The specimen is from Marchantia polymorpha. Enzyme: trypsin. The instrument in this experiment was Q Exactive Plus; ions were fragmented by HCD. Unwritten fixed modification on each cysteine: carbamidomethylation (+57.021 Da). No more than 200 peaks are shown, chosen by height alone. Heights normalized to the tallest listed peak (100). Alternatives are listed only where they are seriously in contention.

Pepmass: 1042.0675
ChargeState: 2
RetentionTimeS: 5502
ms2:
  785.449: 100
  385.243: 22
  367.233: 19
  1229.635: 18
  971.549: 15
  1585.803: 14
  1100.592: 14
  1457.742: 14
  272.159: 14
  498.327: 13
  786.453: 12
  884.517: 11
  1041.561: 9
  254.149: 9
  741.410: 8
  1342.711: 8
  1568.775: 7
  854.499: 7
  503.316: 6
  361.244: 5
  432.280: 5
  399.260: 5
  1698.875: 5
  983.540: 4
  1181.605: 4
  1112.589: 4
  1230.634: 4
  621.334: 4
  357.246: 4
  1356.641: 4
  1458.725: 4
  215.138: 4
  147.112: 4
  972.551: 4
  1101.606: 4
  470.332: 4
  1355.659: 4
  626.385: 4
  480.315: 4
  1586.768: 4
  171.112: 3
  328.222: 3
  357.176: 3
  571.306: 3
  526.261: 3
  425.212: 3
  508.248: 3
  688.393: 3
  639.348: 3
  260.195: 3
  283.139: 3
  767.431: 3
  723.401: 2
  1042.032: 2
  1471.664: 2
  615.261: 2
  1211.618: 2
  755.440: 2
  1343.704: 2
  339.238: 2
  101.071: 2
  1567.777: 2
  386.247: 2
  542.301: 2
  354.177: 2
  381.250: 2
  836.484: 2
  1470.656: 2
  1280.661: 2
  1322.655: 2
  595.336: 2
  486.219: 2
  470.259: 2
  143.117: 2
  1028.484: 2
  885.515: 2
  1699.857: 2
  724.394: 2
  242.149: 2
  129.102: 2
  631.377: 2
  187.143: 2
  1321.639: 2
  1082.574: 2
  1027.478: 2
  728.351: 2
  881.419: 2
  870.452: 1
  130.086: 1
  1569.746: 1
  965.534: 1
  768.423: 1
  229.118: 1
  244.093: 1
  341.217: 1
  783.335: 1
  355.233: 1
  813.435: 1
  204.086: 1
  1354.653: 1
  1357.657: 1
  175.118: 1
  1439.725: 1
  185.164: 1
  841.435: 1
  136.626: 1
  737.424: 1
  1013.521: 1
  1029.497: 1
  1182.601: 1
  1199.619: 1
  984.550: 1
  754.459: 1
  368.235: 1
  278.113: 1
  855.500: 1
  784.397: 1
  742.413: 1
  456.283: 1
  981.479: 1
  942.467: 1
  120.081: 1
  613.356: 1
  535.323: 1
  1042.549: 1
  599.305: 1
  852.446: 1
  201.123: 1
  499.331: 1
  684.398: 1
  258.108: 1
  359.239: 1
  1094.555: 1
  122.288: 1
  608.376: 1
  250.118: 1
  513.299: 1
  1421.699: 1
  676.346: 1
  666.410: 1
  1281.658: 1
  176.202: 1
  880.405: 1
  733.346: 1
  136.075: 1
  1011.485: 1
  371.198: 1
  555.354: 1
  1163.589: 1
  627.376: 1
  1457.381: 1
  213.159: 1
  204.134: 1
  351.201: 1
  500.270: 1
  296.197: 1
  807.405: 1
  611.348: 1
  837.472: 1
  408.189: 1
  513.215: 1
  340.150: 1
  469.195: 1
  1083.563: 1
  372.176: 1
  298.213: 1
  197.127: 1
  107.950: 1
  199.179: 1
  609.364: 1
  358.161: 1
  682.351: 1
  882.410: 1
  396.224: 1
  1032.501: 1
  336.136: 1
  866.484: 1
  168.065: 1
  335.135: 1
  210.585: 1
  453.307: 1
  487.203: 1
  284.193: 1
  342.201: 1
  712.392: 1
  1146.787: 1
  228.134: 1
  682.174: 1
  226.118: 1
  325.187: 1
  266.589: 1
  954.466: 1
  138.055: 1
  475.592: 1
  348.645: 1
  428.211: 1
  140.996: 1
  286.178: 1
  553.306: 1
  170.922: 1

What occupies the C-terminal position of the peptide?
K, lysine.

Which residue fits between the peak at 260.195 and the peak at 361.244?
Gap of 101.049 observed, consistent with residue mass 101.048 for threonine (T).

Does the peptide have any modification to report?
No, none.

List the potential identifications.
AVTLIQDLEESVPGQAATIK (very high)

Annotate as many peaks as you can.
147.112 y1 +K, 260.195 y2 +I, 361.244 y3 +T, 432.280 y4 +A, 503.316 y5 +A, 631.377 y6 +Q, 688.393 y7 +G, 785.449 y8 +P, 884.517 y9 +V, 971.549 y10 +S, 1100.592 y11 +E, 1229.635 y12 +E, 1342.711 y13 +L, 1457.742 y14 +D, 1585.803 y15 +Q, 1698.875 y16 +I, 171.112 b2 +AV, 272.159 b3 +T, 385.243 b4 +L, 498.327 b5 +I, 626.385 b6 +Q, 741.410 b7 +D, 854.499 b8 +L, 983.540 b9 +E, 1112.589 b10 +E, 1199.619 b11 +S, 129.102 y1-18, 130.086 y1-17, 767.431 y8-18, 768.423 y8-17, 1082.574 y11-18, 1083.563 y11-17, 1211.618 y12-18, 1439.725 y14-18, 1567.777 y15-18, 1568.775 y15-17, 784.397 y15-18(2+), 841.435 y16-17(2+), 254.149 b3-18, 367.233 b4-18, 480.315 b5-18, 608.376 b6-18, 609.364 b6-17, 723.401 b7-18, 836.484 b8-18, 837.472 b8-17, 965.534 b9-18, 1181.605 b11-18, 1280.661 b12-18, 143.117 a2, 357.246 a4, 470.332 a5, 187.143 int(TL-28), 197.127 int(VP), 201.123 int(VT), 215.138 int(TL), 229.118 int(DL), 242.149 int(IQ), 244.093 int(QD), 283.139 int(PGQ), 286.178 int(ATI), 328.222 int(TLI), 340.150 int(DLE-18), 354.177 int(PGQA), 355.233 int(LIQ), 357.176 int(IQD), 358.161 int(DLE), 372.176 int(LEE), 425.212 int(PGQAA), 456.283 int(TLIQ), 470.259 int(LIQD), 486.219 int(QDLE), 487.203 int(DLEE), 526.261 int(PGQAAT), 101.071 imm Q, 368.235 b4-18 M+1, 386.247 b4 M+1, 499.331 b5 M+1, 742.413 b7 M+1, 786.453 y8 M+1, 855.500 b8 M+1, 885.515 y9 M+1, 972.551 y10 M+1, 984.550 b9 M+1, 1182.601 b11-18 M+1, 1230.634 y12 M+1, 1281.658 b12-18 M+1, 1343.704 y13 M+1

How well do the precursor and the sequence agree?
m/z (calc) = 1042.0677; error = -0.2 ppm.

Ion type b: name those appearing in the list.
b2, b3, b4, b5, b6, b7, b8, b9, b10 and b11.

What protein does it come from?
Uncharacterized protein (AXG93_3037s1000, A0A176WL31), residues 264 to 283; number of other genes with the same peptide: 1.